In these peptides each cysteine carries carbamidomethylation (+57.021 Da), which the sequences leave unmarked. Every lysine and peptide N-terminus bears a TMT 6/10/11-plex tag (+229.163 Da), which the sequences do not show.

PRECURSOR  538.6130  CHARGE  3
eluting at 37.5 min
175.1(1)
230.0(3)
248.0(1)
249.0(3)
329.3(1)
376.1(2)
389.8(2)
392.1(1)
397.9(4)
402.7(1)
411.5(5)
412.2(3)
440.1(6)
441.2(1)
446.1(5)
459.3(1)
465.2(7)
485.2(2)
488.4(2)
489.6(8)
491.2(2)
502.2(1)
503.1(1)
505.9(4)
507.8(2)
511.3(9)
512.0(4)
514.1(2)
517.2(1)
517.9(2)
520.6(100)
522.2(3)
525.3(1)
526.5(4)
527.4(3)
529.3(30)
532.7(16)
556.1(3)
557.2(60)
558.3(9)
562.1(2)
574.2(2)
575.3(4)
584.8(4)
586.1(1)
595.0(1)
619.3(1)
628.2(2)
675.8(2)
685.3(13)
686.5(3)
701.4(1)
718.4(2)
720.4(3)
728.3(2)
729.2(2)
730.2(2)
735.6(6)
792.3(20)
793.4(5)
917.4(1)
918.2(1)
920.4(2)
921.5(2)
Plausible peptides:
#1 VIDQHGCESIAR (99%)
Mods: only the fixed ones; Mass error: -1.4 ppm; Explained intensity: 72%; Cleavages seen: 7 of 11; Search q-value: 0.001; Source protein: RILP-like protein 1 (Rilpl1, Q9JJC6); Position in protein: 41-52; Stretches of unproven order: V1-D3, G6-C7, I10-A11
Marked peaks: 446.1 y4+, 575.3 y5+, 792.3 y7+, 465.2 y8++, 557.2 b3+, 685.3 b4+, 520.6 b7++, 584.8 b8++, 628.2 b9++, 720.4 b11++, 511.3 b7-H2O++, 529.3 y9++ or a3+, 532.7 precursor-H2O+++, 558.3 b3+ iso1, 793.4 y7+ iso1

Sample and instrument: Species in the dataset: Homo sapiens and Mus musculus. Experimental condition: material: hippocampus; tmt channels: Ubqln2 knockout and wild type littermates mixed; method: TMT10-plex SPS-MS3, Orbitrap Fusion; fraction: 10. enzyme=trypsin. The spectra were recorded with CID fragmentation. Fragments were measured at unit resolution, so match them within 0.5 m/z.